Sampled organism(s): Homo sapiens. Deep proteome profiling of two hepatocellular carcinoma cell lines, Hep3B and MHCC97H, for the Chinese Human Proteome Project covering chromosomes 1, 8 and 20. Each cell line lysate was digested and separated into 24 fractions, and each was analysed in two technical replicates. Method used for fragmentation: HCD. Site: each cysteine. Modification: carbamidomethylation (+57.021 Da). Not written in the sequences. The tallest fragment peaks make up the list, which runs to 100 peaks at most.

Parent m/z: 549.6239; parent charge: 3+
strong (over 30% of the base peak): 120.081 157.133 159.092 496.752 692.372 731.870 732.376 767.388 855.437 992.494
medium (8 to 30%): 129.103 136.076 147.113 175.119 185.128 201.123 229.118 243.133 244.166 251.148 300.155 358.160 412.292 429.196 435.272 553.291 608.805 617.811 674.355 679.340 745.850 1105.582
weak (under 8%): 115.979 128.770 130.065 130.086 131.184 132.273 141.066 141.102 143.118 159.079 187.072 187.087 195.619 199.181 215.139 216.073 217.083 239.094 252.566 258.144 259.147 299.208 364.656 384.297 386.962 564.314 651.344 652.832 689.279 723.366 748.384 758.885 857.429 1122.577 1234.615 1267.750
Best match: IADLELHYQEFIR (99%)
Modifications: none
Molecular formula: C76H115N19O22
Matched intensity: 77%
Protein: Desmoplakin (DSP, P15924)
Location: 580-592
Species: Homo sapiens
Measured neutral mass: 1645.850 Da
Peak assignments: 120.081 -> immonium F; 136.076 -> immonium Y; 157.133 -> a(2); 175.119 -> y(1); 185.128 -> b(2); 187.072 -> AD internal; 201.123 -> DL-CO internal; 215.139 -> LE-CO internal; 229.118 -> DL internal; 243.133 -> LE internal; 251.148 -> LH internal; 300.155 -> b(3); 358.160 -> DLE internal; 429.196 -> ADLE internal; 435.272 -> y(3); 496.752 -> y(7)²⁺; 553.291 -> y(8)²⁺; 564.314 -> y(4); 608.805 -> y(9)-H2O²⁺; 617.811 -> y(9)²⁺; 674.355 -> y(10)²⁺; 692.372 -> y(5); 731.870 -> y(11)²⁺; 732.376 -> y(11)²⁺ M+1; 767.388 -> y(12)²⁺; 855.437 -> y(6); 992.494 -> y(7); 1105.582 -> y(8); 1234.615 -> y(9)